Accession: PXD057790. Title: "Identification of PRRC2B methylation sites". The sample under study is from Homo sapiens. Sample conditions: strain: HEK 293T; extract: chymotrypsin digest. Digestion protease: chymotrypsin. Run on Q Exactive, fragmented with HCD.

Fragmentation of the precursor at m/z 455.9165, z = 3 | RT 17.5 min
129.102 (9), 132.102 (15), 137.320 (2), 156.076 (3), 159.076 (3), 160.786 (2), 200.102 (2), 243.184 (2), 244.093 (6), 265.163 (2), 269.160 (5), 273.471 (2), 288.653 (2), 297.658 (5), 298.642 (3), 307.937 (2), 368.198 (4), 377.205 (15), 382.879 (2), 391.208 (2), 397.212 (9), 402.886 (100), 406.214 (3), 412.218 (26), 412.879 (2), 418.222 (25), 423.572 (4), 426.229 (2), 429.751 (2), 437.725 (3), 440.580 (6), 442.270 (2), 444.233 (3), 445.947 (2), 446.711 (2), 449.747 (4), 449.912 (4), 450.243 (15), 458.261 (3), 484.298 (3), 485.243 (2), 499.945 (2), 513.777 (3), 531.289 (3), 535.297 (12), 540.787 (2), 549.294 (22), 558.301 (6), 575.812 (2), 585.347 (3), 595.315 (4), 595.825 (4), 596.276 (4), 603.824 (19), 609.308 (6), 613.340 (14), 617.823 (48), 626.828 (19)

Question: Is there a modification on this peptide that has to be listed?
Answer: No reportable modification.

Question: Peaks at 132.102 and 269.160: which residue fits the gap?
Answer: A gap of 137.058 fits histidine (H), residue mass 137.059.

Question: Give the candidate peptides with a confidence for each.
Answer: AQRKEERQAHL
Est. probability: 99%

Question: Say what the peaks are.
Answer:
y1+	132.102
b2+	200.102
y2+	269.160
y6-H2O++	368.198
y6++	377.205
b7++	449.747
precursor-H2O+++	449.912
precursor-NH3+++	450.243
b4+	484.298
int. ERQA	485.243
b8++	513.777
b9++	549.294
a5+	585.347
b10-NH3++	609.308
b5+	613.340
b10++	617.823